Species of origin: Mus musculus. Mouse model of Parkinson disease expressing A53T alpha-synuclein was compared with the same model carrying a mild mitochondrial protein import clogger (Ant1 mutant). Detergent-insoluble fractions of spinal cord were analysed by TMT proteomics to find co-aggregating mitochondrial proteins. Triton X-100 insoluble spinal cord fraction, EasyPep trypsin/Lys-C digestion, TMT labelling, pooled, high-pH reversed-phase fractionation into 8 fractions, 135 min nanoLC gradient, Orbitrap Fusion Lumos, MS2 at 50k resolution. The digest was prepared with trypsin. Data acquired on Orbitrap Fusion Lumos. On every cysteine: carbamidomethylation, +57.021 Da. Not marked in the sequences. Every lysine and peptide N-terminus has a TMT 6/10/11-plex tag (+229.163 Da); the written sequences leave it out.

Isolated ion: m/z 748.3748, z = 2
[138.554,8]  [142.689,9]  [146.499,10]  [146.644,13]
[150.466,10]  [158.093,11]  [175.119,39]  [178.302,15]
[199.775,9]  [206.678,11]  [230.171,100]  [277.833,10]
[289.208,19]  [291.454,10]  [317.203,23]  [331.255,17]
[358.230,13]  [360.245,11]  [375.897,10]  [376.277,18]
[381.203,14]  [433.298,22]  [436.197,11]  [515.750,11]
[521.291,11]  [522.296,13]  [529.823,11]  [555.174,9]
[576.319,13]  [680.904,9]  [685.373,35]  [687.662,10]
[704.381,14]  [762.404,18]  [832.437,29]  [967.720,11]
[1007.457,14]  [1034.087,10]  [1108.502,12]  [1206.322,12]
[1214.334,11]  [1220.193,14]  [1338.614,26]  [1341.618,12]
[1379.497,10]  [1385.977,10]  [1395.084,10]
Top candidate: SATSQGAVETCR
Confidence in the match: 99%
Modifications: only the fixed ones; Chemical formula: C56[13C]4H103N18[15N]O23S; Calculated mass: 1494.7299 Da; Precursor mass error: +3.4 ppm; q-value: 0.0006; Source protein: NAC-alpha domain-containing protein 1 (Nacad, Q5SWP3); Protein positions: 1025-1036; Precursor neutral mass: 1494.735 Da; Stretches of unproven order: G6-A7, V8-E9, T10-C11
Fragment annotation:
158.09	y1-17
175.12	y1
230.17	cleaved tag
289.21	a1
317.20	b1
360.25	a2
436.20	y3
576.32	b4
704.38	b5
832.44	b7
1007.46	y9
1108.50	y10